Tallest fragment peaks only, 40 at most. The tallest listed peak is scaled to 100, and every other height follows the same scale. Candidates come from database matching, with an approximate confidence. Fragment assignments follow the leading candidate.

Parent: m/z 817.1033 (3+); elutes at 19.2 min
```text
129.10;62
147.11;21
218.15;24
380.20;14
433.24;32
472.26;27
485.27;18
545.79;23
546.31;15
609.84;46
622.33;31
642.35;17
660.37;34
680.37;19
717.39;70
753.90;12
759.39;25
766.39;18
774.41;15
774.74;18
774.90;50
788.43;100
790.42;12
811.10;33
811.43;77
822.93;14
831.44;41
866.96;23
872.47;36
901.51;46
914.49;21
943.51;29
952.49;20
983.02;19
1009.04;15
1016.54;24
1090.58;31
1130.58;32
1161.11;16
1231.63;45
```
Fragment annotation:
129.10	y1-H2O
147.11	y1
218.15	y2
380.20	b7++
433.24	y4
472.26	b9++
485.27	b5
545.79	b10++
609.84	b11++
622.33	b6
642.35	y6-H2O
660.37	y6
680.37	y13++
717.39	y7
753.90	y14++
759.39	b7
766.39	b14-NH3++
774.90	b14++
788.43	y8
811.10	parent-H2O+++
811.43	parent-NH3+++
822.93	b15-NH3++
831.44	b15++
866.96	b16++
872.47	b8
901.51	y9
914.49	y17++
943.51	b9
952.49	b18++
983.02	y18++
1009.04	b19++
1016.54	y10
1090.58	b10
1130.58	y11
1161.11	y22++
1231.63	y12
Proposed peptide: KGEGIHHIAFKTNDIAGNISQAK, very high
Elemental formula: C107H173N33O33 | Monoisotopic mass: 2448.2874 Da | Explained intensity: 95% | Bond coverage: 18 of 22 | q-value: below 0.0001 | Protein's organism: Akkermansia muciniphila | Observed mass: 2448.288 Da | Order taken from the database: G2-I5, S20-Q21

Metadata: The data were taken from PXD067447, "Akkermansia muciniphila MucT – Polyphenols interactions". The sample is from Akkermansia muciniphila ATCC BAA-835. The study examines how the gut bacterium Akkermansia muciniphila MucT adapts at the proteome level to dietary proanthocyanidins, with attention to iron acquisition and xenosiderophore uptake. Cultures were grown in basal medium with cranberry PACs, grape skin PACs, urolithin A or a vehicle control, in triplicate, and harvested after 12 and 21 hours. Conditions of this sample: strain: MucT (ATCC BAA-835); material: cells; medium: basal medium; treatment: vehicle control; time: 21 h. The protease used was trypsin. Instrument and fragmentation method: Orbitrap Exploris 480, HCD.